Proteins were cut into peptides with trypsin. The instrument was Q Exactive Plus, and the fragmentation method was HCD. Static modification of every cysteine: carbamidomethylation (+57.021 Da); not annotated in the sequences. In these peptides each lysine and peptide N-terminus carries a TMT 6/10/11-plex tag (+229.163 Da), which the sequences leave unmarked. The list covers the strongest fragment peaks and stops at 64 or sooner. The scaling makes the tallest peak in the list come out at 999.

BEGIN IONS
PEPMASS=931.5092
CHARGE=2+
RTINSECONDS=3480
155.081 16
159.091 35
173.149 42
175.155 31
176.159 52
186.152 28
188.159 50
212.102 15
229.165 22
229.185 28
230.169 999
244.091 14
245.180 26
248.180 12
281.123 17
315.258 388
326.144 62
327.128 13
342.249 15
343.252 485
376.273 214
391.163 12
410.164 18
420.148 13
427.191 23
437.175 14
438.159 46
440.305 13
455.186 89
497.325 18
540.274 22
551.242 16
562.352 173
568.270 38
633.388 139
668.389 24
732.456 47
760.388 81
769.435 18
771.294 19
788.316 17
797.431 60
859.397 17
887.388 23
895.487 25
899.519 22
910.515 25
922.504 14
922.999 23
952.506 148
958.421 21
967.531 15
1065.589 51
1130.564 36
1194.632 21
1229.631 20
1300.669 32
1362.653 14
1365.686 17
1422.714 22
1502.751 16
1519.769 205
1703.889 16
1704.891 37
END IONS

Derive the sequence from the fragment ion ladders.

From precursor m/z 931.5092 and charge 2+, the neutral mass comes to 1861.004 Da.

Reading the y ions from the C-terminus, with water plus a proton (19.018) as the start:
y1 376.273: +357.255 = K(+229.16)
y2 562.352: +186.079 = W
y3 633.388: +71.036 = A
y4 732.456: +99.068 = V
y5 895.487: +163.031 = M(+31.99)
y6 952.506: +57.019 = G
y7 1065.589: +113.083 = L/I
y8 1194.632: +129.043 = E
y10 1365.686: +171.054 = a gap (could be G + N, in either order)
y11 1422.714: +57.028 = G
y12 1519.769: +97.055 = P
Remainder from the last y ion to MH+: 342.24 = L/I with the terminal +229.16

We read the b series from the N-terminus, starting from a proton (1.007):
b1 343.252: +342.245 = L/I with the terminal +229.16
b2 440.305: +97.053 = P
b3 497.325: +57.020 = G
b5 668.389: +171.064 = a gap (could be G + N, in either order)
b6 797.431: +129.042 = E
b7 910.515: +113.084 = L/I
b8 967.531: +57.016 = G
b9 1130.564: +163.033 = M(+31.99)
b10 1229.631: +99.067 = V
b11 1300.669: +71.038 = A
MH+ minus water minus the last b ion: 543.33 = a gap (could be K(+229.16) + W, in either order)

Together the steps give LPG(171.064 Da)ELGM(+31.99)VAWK, with each open stretch written as its mass. Read L as L or I.

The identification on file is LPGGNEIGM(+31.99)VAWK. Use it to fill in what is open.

171.064 = GN (calculated 171.064)
Peptide mass: 1861.017 Da (calculated).

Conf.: 90%
Identified fragments:
155.081,internal PG
159.091,imm(W)
212.102,internal PGG
230.169,intact tag
244.091,internal NE
315.258,a1
326.144,internal PGGN
343.252,b1
376.273,y1
391.163,internal GM(+31.99)VA
440.305,b2
455.186,internal PGGNE
497.325,b3
562.352,y2
568.270,internal PGGNEI
633.388,y3
668.389,b5
732.456,y4
760.388,y12^2+
769.435,a6
797.431,b6
895.487,y5
910.515,b7
922.504,precursor-18^2+
922.999,precursor-17^2+
952.506,y6
967.531,b8
1065.589,y7
1130.564,b9
1194.632,y8
1229.631,b10
1300.669,b11
1365.686,y10
1422.714,y11
1502.751,y12-17
1519.769,y12